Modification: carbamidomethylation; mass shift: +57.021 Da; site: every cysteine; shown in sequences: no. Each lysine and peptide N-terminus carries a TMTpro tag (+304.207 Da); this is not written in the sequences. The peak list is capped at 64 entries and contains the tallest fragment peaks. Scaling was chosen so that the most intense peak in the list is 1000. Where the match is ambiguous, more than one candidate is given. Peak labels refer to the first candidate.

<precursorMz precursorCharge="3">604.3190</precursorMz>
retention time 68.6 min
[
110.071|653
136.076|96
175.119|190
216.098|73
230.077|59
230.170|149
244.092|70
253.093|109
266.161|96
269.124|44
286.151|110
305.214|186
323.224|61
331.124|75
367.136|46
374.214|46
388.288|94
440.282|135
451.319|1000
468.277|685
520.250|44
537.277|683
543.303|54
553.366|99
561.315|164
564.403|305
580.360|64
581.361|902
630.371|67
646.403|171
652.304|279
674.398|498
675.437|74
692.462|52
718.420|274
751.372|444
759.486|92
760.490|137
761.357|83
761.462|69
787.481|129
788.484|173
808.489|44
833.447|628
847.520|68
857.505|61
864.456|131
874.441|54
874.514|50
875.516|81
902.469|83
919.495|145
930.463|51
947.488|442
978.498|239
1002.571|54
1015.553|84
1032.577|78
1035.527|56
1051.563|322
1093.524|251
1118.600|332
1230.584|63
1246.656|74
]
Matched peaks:
mz,ion
175.12,y1
374.21,y3
537.28,y4
652.30,y5
751.37,y6
864.46,y7
978.50,y8
1093.52,y9
1230.58,y10
468.28,b1
581.36,b2
718.42,b3
833.45,b4
947.49,b5
286.15,y2-NH3
520.25,y4-NH3
930.46,b5-NH3
440.28,a1
553.37,a2
919.50,a5
230.08,internal DN
253.09,internal HD
367.14,internal HDN
110.07,Imm-H
136.08,Imm-Y
305.21,intact tag
Leading candidate: YLHDNIVDYAQR (prob. 99%)
Calculated mass: 1809.9334 Da; Error: +1.0 ppm; Intensity explained: 57%; Residues whose order the peaks leave open: A10-Q11

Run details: The sample comes from Mus musculus. Sample conditions: material: chondrocytes; extract: total protein (unenriched); fraction: 01. Cleaved with trypsin. Mass spectrometer: Orbitrap Fusion Lumos.